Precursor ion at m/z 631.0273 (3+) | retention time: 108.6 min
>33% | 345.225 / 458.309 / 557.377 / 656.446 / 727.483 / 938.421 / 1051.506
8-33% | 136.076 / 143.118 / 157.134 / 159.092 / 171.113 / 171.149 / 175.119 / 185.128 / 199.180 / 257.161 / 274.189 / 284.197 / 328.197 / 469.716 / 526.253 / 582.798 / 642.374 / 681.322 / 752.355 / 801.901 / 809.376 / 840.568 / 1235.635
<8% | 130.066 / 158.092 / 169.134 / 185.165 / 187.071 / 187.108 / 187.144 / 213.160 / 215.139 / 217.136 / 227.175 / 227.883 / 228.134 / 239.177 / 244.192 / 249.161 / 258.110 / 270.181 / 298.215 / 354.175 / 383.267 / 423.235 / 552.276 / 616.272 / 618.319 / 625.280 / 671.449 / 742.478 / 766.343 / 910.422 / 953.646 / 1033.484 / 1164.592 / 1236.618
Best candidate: TALHEEAGELLAVVLAVR (prob. 99%)
Modifications: none | Elemental formula: C84H143N23O26 | Error: +1.4 ppm | Matched intensity: 87% | Bonds covered: 14 of 17 | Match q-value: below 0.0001 | Taxon: Myxococcus xanthus | Residues the ladder does not order: T1-H4
Peak identities:
- y1, 175.119
- y2, 274.189
- y3, 345.225
- y4, 458.309
- y5, 557.377
- y6, 656.446
- y7, 727.483
- y8, 840.568
- y9, 953.646
- b4, 423.235
- b5, 552.276
- b6, 681.322
- b7, 752.355
- b8, 809.376
- b9, 938.421
- b9²⁺, 469.716
- b10, 1051.506
- b10²⁺, 526.253
- b11, 1164.592
- b11²⁺, 582.798
- b12, 1235.635
- b12²⁺, 618.319
- y1-NH3, 158.092
- y2-NH3, 257.161
- y3-NH3, 328.197
- a9, 910.422
- internal-AV-CO, 143.118
- internal-AL-CO, 157.134
- internal-AV, 171.113
- internal-AL, 185.128
- internal-VL-CO, 185.165
- internal-GE, 187.071
- internal-LL-CO, 199.180
- internal-VL, 213.160
- internal-LL, 227.175
- internal-EAG, 258.110
- internal-AVV, 270.181
- internal-LAV, 284.197
- internal-LLA, 298.215
- internal-LAVV, 383.267

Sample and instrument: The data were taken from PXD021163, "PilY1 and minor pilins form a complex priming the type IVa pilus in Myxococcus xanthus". Derived from Myxococcus xanthus DK 1622. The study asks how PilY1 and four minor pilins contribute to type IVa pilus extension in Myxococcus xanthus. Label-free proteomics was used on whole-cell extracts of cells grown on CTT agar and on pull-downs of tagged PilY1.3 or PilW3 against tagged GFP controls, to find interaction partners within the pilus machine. Experimental condition: strain: DK1622 derivative. Enzymatic digestion was performed using trypsin. The mass spectrometer used for acquisition was Q Exactive.